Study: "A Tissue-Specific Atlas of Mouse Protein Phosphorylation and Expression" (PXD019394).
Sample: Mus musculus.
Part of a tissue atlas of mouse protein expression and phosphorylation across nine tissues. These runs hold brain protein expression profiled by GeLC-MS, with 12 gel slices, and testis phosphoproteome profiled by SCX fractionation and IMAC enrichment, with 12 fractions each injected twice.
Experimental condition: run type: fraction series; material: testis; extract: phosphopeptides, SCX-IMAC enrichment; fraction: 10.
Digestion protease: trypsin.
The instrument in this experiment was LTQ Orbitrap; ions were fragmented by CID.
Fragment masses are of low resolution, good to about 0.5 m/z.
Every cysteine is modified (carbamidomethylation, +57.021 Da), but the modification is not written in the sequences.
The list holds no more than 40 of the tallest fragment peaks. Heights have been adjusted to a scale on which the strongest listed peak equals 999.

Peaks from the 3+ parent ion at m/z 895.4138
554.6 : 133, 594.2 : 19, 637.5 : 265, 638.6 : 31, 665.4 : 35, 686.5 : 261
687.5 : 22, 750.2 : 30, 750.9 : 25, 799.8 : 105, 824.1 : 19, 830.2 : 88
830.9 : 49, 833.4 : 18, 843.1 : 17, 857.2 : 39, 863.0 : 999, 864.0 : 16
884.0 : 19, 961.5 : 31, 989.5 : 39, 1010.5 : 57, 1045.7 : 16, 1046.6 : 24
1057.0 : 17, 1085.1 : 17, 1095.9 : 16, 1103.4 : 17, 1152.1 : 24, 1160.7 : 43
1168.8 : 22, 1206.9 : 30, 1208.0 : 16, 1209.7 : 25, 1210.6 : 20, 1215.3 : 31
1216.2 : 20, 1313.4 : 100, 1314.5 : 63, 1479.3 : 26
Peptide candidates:
1. HEDLVAPS(+79.97)ASPEPS(+79.97)PPQPLFRPR: toss-up
2. HEDLVAPSAS(+79.97)PEPS(+79.97)PPQPLFRPR: toss-up
These differ only in where the modification sits.
Species: Mus musculus
Annotation for the leading candidate:
| m/z | ion |
|---|---|
| 554.6 | y9^2+ |
| 686.5 | y11^2+ |
| 799.8 | y13^2+ |
| 1152.1 | y20^2+ |
| 1209.7 | y21^2+ |
| 594.2 | b5 |
| 1313.4 | b12 |
| 637.5 | y11-H3PO4^2+ |
| 750.2 | y13-H3PO4^2+ |
| 961.5 | y17-H3PO4^2+ |
| 1160.7 | y21-H3PO4^2+ |
| 989.5 | b10-H3PO4 |
| 1215.3 | b12-H3PO4 |
| 863.0 | precursor-H3PO4^3+ |
| 1216.2 | b12-H3PO4 M+1 |
| 1314.5 | b12 M+1 |